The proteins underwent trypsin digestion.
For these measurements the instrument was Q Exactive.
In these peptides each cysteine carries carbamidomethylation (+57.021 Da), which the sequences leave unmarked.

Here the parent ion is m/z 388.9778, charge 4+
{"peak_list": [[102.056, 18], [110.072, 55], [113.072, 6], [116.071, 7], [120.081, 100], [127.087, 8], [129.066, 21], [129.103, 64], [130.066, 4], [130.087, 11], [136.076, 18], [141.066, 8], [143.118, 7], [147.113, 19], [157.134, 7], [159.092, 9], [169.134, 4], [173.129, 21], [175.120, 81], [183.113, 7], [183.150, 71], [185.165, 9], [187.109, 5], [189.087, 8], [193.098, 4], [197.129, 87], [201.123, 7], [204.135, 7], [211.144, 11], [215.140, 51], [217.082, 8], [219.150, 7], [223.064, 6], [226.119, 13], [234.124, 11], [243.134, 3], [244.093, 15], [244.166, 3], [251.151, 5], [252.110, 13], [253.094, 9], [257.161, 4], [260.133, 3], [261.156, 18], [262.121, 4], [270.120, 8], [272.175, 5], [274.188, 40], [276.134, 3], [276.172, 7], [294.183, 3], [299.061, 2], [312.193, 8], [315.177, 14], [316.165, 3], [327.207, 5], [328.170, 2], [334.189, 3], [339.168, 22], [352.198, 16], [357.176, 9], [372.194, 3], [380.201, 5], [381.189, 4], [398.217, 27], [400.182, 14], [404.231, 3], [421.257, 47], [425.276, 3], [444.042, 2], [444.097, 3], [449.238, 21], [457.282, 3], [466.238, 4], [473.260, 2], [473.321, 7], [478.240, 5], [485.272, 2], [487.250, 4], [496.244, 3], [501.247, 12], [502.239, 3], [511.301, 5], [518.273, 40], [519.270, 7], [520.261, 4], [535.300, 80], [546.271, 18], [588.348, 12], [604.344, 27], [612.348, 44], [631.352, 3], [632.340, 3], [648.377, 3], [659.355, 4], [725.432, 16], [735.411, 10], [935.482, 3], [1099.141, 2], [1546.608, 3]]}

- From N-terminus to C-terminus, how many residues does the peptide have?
  13 amino acid residues.

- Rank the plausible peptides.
    FKNEIVPITIHNK	99%

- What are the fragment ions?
  120.081 (Imm-F); 129.103 (y1-H2O); 110.072 (Imm-H); 612.348 (y5); 398.217 (y3); 604.344 (a5); 339.168 (internal-NEI-H2O); 147.113 (y1); 102.056 (Imm-E); 261.156 (y2); 352.198 (internal-TIH); 725.432 (y6); 501.247 (b4-H2O); 130.087 (y1-NH3); 357.176 (internal-NEI); 312.193 (internal-PIT); 276.172 (b2); 511.301 (y4); 381.189 (y3-NH3); 294.183 (internal-PIT-H2O); 260.133 (b4²⁺); 632.340 (b5); 425.276 (internal-PITI); 334.189 (internal-TIH-H2O); 485.272 (internal-KNEI)

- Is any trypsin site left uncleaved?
  missed=1; after K2.

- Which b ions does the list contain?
  b2, b4 and b5.